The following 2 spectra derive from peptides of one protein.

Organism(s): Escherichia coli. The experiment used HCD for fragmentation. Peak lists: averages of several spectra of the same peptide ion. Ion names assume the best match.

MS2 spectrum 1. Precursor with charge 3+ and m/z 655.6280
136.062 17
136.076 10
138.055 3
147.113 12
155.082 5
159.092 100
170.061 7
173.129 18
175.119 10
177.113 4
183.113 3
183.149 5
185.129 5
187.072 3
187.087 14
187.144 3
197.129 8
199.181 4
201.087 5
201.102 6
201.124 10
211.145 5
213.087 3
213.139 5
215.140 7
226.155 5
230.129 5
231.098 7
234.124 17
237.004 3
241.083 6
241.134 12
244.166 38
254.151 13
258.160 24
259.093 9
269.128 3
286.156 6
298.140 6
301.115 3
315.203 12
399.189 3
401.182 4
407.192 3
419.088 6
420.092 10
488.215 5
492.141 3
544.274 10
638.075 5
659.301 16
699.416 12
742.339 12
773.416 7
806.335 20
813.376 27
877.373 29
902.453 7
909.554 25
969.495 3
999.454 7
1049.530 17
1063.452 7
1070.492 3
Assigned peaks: y(1) 147.113 | y(2) 244.166 | y(3) 315.203 | y(5) 544.274 | y(6) 659.301 | y(7) 806.335 | y(8) 877.373 | y(9) 1063.452 | b(2) 286.156 | b(3) 401.182 | b(4) 488.215 | y(2)-H2O 226.155 | y(7)-CH4SO 742.339 | y(9)-CH4SO 999.454 | b(7)-H2O 813.376 | b(9)-H2O 1070.492 | a(2) 258.160 | internal SI-CO 173.129 | internal SI-H2O 183.113 | internal DA 187.072 | internal IT-CO 187.144 | internal IT-H2O 197.129 | internal EA 201.087 | internal SI 201.124 | internal TE-H2O 213.087 | internal IT 215.140 | internal TE 231.098 | internal NDA 301.115 | internal M[Oxidation]DND 492.141 | imm(W) 159.092
Leading candidate: WVDSITEAWAM[Oxidation]DNDAPK [secure, 99%]

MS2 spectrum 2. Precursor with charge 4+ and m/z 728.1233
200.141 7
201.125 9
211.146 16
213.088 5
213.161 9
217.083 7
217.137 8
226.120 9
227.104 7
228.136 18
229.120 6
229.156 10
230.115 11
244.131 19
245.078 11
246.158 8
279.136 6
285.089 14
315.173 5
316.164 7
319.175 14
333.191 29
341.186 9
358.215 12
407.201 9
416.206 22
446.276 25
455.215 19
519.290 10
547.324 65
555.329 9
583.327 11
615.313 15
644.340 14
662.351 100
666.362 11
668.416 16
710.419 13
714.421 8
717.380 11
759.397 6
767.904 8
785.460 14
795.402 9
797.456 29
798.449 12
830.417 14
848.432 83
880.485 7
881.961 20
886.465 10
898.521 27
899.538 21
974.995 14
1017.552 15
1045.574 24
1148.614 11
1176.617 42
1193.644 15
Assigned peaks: y(2) 246.158 | y(3) 333.191 | y(4) 446.276 | y(5) 547.324 | y(6) 662.351 | y(7) 848.432 | b(5) 555.329 | b(6) 668.416 | b(7) 797.456 | b(9) 1045.574 | b(10) 1176.617 | b(12)(2+) 717.380 | b(13)(2+) 767.904 | b(15)(2+) 881.961 | b(17)(2+) 974.995 | y(3)-NH3 316.164 | y(6)-H2O 644.340 | y(7)-H2O 830.417 | y(7)-NH3(2+) 416.206 | b(13)-NH3(2+) 759.397 | a(10) 1148.614 | internal LS 201.125 | internal DT 217.083 | internal ID 229.120 | internal DE 245.078 | b(7) M+1 798.449
Leading candidate: VVREALETFMKETIDEGLWDTLSAR [secure, 99%]

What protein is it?
Glucose-6-phosphate 1-dehydrogenase (zwf, P0AC53).

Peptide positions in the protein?
VVREALETFMKETIDEGLWDTLSAR (61-85), WVDSITEAWAMDNDAPK (448-464).

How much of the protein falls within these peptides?
Out of 491 residues, 42; that is 9%.